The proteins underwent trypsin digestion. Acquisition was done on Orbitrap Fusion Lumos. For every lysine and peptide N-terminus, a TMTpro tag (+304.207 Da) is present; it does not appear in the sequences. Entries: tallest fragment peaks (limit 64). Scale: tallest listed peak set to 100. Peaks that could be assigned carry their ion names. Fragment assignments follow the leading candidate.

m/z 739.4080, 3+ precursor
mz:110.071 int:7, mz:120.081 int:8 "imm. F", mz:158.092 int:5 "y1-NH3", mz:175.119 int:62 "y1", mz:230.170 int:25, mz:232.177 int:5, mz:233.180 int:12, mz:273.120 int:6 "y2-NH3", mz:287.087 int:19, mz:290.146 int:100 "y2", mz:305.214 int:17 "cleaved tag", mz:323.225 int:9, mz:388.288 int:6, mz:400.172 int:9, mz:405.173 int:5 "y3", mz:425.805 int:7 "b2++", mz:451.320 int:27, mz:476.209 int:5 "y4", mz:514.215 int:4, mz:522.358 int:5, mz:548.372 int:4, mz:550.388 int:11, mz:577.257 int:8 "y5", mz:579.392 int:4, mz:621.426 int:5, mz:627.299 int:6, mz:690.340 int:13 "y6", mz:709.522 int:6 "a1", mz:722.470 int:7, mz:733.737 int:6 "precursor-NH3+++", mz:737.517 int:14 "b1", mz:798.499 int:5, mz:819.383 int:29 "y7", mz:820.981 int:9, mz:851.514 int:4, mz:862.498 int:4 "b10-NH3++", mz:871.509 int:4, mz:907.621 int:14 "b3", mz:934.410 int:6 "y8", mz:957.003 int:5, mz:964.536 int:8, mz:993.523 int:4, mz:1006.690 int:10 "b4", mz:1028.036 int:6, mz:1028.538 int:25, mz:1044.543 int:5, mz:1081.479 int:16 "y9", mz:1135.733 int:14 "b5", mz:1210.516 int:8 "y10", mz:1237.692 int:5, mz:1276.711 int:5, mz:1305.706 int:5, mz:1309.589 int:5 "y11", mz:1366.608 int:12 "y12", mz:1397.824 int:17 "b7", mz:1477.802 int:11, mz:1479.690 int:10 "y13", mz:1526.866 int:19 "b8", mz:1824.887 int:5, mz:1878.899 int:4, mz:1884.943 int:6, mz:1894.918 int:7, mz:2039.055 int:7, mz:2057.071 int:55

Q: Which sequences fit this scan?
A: KLGVEFDEITADDR
Probability: 0.99